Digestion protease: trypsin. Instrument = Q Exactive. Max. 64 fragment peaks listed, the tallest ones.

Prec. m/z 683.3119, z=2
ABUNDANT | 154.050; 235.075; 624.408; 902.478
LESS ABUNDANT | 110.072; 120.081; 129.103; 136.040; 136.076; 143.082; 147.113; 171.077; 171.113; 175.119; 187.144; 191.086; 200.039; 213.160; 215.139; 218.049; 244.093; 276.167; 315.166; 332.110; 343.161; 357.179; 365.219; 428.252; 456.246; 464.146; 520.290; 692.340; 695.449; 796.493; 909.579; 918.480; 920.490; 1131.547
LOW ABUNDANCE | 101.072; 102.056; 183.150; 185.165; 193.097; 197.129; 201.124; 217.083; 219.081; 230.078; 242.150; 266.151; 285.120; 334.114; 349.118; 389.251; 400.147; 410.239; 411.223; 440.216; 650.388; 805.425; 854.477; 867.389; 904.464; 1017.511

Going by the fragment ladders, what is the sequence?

The uncharged mass of the precursor at m/z 683.3119 (2+) is 1364.609 Da.

For the y series, read from the C-terminus and start from water plus a proton (19.018):
y1 175.119: +156.101 = R
y2 276.167: +101.048 = T
y3 389.251: +113.084 = L/I
y4 520.290: +131.039 = M
y6 692.340: +172.050 = a mass that would fit D + G
y7 805.425: +113.085 = L/I
y8 902.478: +97.053 = P
y9 1017.511: +115.033 = D
y10 1131.547: +114.036 = N
Step from the final y ion to the whole peptide (MH+): 234.07 = a mass that would fit M(+15.99) + S

From the N-terminus, the b series, with one proton (1.007) as its origin:
b2 235.075: +234.068 = a mass that would fit M(+15.99) + S
b3 349.118: +114.043 = N
b4 464.146: +115.028 = D

These singly charged ions give only part of the sequence: [234.068]NDPL[172.050]MLTR. Read L as L or I.

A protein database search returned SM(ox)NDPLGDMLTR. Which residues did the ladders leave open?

The gap of 234.068 is SM(ox), calculated 234.067.
The gap of 172.050 is GD, calculated 172.048.
Total: 1364.606 Da calculated, 1364.609 Da from the precursor.

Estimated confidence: 99%
Identified fragments: {"y1 +R": 175.119, "y2 +T": 276.167, "y3 +L": 389.251, "y4 +M": 520.290, "y6 +GD": 692.340, "y7 +L": 805.425, "y8 +P": 902.478, "y9 +D": 1017.511, "y10 +N": 1131.547, "b2 +SM(ox)": 235.075, "b3 +N": 349.118, "b4 +D": 464.146, "b2-CH4SO": 171.077, "b3-CH4SO": 285.120, "b4-CH4SO": 400.147, "int. NDPL": 440.216}
Looks chimeric with: IGADVITAPPAVIK, charge 2, m/z 682.91; its peaks: y1 147.113, b2 171.113, b3 242.150, b4 357.179, b5 456.246, y6 624.408, y7 695.449, y8 796.493, y9 909.579